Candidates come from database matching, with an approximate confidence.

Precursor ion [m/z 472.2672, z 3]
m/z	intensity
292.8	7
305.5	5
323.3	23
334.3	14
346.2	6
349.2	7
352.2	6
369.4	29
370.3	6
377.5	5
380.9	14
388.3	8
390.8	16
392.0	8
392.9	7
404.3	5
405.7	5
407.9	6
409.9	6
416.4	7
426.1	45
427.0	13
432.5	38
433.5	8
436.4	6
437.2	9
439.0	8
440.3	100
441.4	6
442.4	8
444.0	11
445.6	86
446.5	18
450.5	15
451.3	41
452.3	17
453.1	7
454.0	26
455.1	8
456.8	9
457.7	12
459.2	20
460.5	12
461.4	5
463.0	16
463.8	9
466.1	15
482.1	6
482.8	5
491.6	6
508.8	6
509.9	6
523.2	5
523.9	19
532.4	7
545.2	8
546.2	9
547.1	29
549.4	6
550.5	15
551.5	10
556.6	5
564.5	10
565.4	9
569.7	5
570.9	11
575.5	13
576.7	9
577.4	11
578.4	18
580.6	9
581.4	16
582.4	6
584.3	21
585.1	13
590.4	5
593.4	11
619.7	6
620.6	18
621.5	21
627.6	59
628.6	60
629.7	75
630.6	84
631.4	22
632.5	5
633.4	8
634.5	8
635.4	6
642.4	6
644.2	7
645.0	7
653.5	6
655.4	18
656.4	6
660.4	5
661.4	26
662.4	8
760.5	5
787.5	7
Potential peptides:
- (+304.21)-VWAVASQHGR | 0.90
Modifications: a TMTpro tag on the N-terminus | Calculated mass: 1413.7802 Da | Bonds covered: 5 of 9 | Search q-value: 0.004 | Source protein: Sodium-dependent multivitamin transporter (SLC5A6, Q9Y289) | Organism: Homo sapiens
Peaks accounted for:
ion	m/z
y(3)+	369.4
y(3)+ 13C	370.3
b(7)++	523.9
y(5)+	584.3
b(2)+	590.4
a(3)+	633.4
y(6)+	655.4
y(6)+ 13C	656.4
b(3)+	661.4
b(3)+ 13C	662.4
b(4)+	760.5

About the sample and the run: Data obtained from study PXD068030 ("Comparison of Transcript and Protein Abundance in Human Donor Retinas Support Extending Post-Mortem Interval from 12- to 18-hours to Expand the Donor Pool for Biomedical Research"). This sample is of Homo sapiens origin. The sample: material: retina (macular punch inferior to fovea); mixed in multiplex: post-mortem interval 12 h and 18 h, 7 donors; fraction: high pH fraction 31% acetonitrile. Enzymatic digestion was performed using trypsin. Spectra were recorded on Orbitrap Eclipse using CID fragmentation. The fragment scans are low resolution (about ±0.5 m/z).